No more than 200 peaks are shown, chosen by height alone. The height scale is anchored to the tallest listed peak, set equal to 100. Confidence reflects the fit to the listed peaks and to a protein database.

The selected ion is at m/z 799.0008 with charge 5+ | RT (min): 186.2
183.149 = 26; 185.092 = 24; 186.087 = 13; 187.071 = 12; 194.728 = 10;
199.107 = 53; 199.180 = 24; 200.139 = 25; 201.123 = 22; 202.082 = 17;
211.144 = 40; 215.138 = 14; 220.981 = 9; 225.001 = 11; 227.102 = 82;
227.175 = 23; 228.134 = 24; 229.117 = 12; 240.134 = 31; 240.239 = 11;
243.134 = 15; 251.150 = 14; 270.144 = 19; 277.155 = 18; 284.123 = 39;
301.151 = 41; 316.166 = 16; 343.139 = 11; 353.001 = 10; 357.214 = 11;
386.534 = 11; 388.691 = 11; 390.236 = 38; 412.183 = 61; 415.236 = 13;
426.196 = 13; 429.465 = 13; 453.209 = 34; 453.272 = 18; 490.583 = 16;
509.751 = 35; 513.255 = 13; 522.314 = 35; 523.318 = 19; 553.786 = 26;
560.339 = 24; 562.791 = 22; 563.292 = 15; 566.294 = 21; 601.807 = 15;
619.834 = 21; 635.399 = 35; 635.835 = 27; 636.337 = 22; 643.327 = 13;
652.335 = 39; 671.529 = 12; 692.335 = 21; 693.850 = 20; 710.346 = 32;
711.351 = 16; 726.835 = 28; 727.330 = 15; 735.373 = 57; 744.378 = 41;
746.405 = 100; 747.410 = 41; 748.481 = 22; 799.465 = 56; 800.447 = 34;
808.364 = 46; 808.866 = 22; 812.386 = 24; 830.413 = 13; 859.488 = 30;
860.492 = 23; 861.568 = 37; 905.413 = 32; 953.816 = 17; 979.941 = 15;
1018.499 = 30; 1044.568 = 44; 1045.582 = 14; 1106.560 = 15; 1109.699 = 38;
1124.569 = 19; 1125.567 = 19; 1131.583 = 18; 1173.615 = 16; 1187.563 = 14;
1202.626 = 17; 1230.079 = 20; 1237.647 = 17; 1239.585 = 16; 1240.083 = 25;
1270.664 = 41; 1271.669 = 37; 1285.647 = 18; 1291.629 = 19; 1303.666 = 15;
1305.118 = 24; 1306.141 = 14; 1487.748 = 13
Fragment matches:
522.314	y4
635.399	y5 +L
748.481	y6 +I
861.568	y7 +L
726.835	b14(2+)
808.364	b15(2+) +Y
979.941	b18-18(2+)
523.318	y4+i
727.330	b14(2+)+i
808.866	b15(2+)+i
Match: AASNPGHTGREPYNYIM[+15.9949]TYLSNIYDDGLLILPIHR 0.60; or anything else 0.40
Neutral mass: 3989.968 Da

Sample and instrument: Taxonomy: Chlorobaculum tepidum TLS. Sample conditions: material: whole cell lysate; time: 20 hours post incubation. Proteins were digested with trypsin. MS/MS fragmentation: HCD.